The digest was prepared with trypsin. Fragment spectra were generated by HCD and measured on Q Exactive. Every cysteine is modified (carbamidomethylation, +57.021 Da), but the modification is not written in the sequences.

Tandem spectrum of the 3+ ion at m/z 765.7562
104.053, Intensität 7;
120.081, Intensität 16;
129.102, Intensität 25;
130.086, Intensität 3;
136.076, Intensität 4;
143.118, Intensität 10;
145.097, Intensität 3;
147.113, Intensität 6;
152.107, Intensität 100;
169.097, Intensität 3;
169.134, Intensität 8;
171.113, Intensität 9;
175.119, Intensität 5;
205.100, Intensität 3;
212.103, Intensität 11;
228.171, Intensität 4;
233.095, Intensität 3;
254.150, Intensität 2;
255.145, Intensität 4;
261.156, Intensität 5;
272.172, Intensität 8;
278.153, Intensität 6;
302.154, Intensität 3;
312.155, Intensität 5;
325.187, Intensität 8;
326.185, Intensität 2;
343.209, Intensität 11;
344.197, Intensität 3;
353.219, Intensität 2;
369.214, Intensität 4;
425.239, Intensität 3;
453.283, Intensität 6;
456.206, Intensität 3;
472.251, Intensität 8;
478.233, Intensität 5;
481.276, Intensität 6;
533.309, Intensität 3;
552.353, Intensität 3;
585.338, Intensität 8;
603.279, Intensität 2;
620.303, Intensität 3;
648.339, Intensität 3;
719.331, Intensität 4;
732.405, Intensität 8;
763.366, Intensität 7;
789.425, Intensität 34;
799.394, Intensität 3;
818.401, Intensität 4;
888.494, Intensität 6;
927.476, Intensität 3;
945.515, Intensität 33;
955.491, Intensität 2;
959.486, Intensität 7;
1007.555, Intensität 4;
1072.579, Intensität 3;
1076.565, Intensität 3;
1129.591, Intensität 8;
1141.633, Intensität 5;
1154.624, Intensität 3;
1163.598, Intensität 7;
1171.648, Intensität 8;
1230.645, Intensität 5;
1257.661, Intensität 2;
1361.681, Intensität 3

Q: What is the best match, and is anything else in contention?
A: VKPNIPATGEFK(+68.03)GVGFLEAPR
How sure: 90%
Alternative assignments: -

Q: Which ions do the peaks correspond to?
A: 120.081 imm. F, 175.119 y1+, 228.171 b2+, 255.145 y2-NH3+, 272.172 y2+, 325.187 internal PNI, 326.185 y3-NH3+, 343.209 y3+, 353.219 internal K(+68.03)GV, 453.283 internal KPNI, 456.206 internal PATGE, 472.251 y4+, 552.353 b5+, 585.338 y5+, 603.279 internal PATGEF, 732.405 y6+, 789.425 y7+, 888.494 y8+, 945.515 y9+, 1007.555 b10+, 1141.633 y10+, 1154.624 b11+